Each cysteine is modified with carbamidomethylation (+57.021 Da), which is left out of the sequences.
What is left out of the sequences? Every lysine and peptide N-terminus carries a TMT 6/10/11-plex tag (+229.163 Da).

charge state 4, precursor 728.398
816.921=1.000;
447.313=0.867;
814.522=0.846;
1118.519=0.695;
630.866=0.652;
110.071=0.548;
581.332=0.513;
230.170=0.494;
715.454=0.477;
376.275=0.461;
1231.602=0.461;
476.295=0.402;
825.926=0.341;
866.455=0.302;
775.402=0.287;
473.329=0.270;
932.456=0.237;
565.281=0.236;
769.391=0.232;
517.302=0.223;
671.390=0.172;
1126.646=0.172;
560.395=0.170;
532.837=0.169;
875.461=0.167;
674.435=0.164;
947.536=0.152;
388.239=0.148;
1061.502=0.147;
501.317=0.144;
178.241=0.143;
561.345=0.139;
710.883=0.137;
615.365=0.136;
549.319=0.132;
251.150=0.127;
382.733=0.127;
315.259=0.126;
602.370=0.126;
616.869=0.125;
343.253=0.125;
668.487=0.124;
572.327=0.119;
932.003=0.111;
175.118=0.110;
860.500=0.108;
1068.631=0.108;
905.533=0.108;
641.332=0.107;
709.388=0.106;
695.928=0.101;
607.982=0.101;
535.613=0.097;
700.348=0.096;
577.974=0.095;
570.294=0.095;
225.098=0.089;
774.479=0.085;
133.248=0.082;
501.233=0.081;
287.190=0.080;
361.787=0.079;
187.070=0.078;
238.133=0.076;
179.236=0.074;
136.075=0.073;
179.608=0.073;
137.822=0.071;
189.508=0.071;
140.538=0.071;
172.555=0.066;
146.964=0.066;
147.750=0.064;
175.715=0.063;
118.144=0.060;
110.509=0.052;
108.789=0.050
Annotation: 376.275: y1; 447.313: y2; 560.395: y3; 674.435: y4; 860.500: y6; 947.536: y7; 343.253: b1; 905.533: b6; 517.302: b7^2+; 581.332: b8^2+; 630.866: b9^2+; 710.883: b10^2+; 775.402: b11^2+; 825.926: b12^2+; 875.461: b13^2+; 932.003: b14^2+; 572.327: b8-H2O^2+; 816.921: b12-H2O^2+; 866.455: b13-H2O^2+; 315.259: a1; 187.070: internal GE; 225.098: internal SH; 251.150: internal HI; 110.071: immonium H; 230.170: tag ion
Likeliest peptide: IPQSHIQQVCETVLTSGENLAK
P(correct): 99%
Mods: only the fixed ones
Bond coverage: 16 of 21
Organism: Felis catus
Neutral mass: 2909.563 Da

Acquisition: Taxonomy: Felis catus. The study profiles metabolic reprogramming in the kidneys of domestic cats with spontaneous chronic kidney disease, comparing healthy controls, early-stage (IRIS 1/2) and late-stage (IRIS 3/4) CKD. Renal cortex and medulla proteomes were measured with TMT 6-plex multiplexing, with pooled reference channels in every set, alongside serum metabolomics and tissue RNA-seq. Conditions of this sample: material: kidney medulla. The proteins were cleaved with trypsin. The instrument used was Orbitrap Fusion Lumos.